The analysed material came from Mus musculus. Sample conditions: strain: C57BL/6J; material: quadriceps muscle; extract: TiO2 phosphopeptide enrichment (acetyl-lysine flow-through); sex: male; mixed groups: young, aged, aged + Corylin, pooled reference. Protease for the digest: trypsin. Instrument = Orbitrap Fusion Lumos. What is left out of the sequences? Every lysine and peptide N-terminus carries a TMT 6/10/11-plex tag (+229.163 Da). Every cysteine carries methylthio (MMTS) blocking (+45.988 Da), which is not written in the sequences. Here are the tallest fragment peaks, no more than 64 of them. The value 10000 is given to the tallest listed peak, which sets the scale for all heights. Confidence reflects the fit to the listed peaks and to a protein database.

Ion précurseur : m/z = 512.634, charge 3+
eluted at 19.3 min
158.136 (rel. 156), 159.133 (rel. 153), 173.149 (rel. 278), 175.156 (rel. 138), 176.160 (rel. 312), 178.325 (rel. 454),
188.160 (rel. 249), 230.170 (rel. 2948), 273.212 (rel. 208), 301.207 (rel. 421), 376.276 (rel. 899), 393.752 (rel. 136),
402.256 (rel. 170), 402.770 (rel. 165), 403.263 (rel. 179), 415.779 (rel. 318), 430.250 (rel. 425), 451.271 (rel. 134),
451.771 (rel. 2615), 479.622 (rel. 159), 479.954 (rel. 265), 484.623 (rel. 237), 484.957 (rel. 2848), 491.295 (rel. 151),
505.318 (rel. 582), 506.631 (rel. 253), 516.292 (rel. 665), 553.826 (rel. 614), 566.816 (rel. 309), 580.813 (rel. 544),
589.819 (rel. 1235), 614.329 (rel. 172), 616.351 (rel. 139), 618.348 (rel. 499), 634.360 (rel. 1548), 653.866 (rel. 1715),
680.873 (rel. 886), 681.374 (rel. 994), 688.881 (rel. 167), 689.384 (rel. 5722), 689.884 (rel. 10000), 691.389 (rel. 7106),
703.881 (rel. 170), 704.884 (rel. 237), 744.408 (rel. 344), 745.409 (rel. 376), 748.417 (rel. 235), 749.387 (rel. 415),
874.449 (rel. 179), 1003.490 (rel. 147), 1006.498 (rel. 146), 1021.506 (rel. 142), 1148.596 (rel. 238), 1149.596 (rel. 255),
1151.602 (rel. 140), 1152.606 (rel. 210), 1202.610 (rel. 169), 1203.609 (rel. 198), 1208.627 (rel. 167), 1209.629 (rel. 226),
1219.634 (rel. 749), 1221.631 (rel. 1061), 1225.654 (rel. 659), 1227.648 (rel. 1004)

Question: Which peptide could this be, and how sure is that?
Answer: AQ(+0.98)KDEEK
Certainty: 0.99

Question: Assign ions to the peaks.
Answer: y(1) (376.276), y(2) (505.318), y(3) (634.360), y(4) (749.387), y(5)++ (553.826), y(6)++ (618.348), b(1) (301.207), b(2) (430.250), b(4)++ (451.771), b(5)++ (516.292), b(6)++ (580.813), y(3)-H2O (616.351), a(1) (273.212), a(2) (402.256), p-H2O+++ (506.631), tag ion (230.170)

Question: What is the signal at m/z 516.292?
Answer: The peak at m/z 516.292 belongs to b(5)++, i.e. the first 5 residues (AQKDE), charge 2+.

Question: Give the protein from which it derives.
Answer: Tropomyosin alpha-1 chain (Tpm1, P58771), residues 134 to 140.

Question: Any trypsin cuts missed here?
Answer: The missed-cleavage count is 1, with no cut after K3.

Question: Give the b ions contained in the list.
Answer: b1, b2, b4, b5 and b6.